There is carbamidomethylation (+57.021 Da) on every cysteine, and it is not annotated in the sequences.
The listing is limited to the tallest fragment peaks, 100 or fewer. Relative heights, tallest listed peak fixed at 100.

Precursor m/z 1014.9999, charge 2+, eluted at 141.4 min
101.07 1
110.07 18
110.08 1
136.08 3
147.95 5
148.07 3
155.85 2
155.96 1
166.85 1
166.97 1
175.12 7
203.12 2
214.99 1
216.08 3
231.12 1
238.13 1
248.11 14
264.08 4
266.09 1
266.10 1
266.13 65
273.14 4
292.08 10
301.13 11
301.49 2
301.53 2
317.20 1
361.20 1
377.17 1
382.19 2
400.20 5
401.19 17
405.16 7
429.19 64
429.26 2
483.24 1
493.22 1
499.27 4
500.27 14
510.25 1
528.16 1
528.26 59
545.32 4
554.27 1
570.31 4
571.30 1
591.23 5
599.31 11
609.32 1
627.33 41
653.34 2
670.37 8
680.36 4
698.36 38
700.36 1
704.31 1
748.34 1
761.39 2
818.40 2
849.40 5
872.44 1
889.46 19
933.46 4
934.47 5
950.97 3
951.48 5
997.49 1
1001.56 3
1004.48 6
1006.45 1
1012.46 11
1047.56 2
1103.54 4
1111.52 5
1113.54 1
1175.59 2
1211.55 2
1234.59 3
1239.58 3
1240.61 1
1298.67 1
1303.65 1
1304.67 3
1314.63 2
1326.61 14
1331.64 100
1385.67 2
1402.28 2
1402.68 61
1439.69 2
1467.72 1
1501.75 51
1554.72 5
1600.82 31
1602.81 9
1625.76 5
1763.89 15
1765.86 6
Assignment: GAHYVVAPMVDQSELAWR, probability 99%
PTMs: none; Elemental formula: C91H137N25O26S; Calculated mass: 2027.9887 Da; Precursor error: -1.7 ppm; Matched intensity: 78%; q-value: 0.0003; Taxon: Gallus gallus
Assignments: 101.07 = a2+; 110.07 = H immonium; 136.08 = Y immonium; 175.12 = y1+; 203.12 = int. MV-CO; 231.12 = int. MV; 238.13 = a3+; 248.11 = b3-H2O+; 266.13 = b3+; 273.14 = int. HY-CO; 301.13 = int. HY; 361.20 = y2+; 400.20 = int. HYV; 401.19 = a4+; 429.19 = b4+; 499.27 = int. HYVV; 510.25 = b5-H2O+; 528.26 = b5+; 545.32 = y4+; 609.32 = b6-H2O+; 627.33 = b6+; 670.37 = a7+; 680.36 = b7-H2O+; 698.36 = b7+; 761.39 = y6+; 872.44 = y7-NH3+; 889.46 = y7+; 950.97 = y16++; 951.48 = y16++ isotope; 1004.48 = y8+; 1103.54 = y9+; 1234.59 = y10+; 1314.63 = y11-NH3+; 1331.64 = y11+; 1402.68 = y12+; 1501.75 = y13+; 1600.82 = y14+; 1763.89 = y15+

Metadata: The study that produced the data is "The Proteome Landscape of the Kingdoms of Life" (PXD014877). The sample: organism: Gallus gallus; fraction: high-pH fraction 7. Protease for the digest: trypsin. Peptides were fragmented with HCD and the spectra were recorded on Q Exactive.